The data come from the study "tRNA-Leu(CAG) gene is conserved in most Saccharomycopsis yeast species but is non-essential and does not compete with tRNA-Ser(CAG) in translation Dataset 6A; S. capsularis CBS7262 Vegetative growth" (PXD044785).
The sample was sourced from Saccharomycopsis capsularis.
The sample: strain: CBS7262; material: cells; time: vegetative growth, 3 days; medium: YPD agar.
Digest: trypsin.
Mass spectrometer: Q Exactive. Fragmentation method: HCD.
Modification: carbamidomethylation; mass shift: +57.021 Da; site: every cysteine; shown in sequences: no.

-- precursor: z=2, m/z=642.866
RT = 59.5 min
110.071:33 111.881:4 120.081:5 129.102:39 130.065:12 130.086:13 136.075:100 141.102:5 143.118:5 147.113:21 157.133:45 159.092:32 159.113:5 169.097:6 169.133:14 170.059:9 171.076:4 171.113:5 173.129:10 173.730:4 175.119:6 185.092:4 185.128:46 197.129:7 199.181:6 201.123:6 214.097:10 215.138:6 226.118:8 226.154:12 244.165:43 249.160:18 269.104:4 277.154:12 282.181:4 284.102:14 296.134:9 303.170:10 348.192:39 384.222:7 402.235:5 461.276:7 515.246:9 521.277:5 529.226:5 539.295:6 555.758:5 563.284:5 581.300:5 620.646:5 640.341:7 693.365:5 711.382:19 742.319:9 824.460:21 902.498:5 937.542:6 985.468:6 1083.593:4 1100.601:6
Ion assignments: y1 = 147.113 | y2 = 244.165 | y4 = 402.235 | y5 = 539.295 | y6 = 640.341 | y7 = 711.382 | y8 = 824.460 | y9 = 937.542 | y10 = 1100.601 | b2 = 185.128 | b3 = 348.192 | b4 = 461.276 | y1-H2O = 129.102 | y1-NH3 = 130.086 | y2-H2O = 226.154 | y4-H2O = 384.222 | y5-H2O = 521.277 | y7-H2O = 693.365 | y10-NH3 = 1083.593 | a2 = 157.133 | LY-CO internal = 249.160 | LY internal = 277.154 | THG internal = 296.134 | H immonium = 110.071 | Y immonium = 136.075
Putative IDs: {"ALYLIATHGTPK": "99%"}
Bond coverage: 9 of 11; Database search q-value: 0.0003; Protein: non-specific serine/threonine protein kinase (DASC09_003050, A0AAV5QDF5); Order not shown by the fragments: A1-L2, G9-T10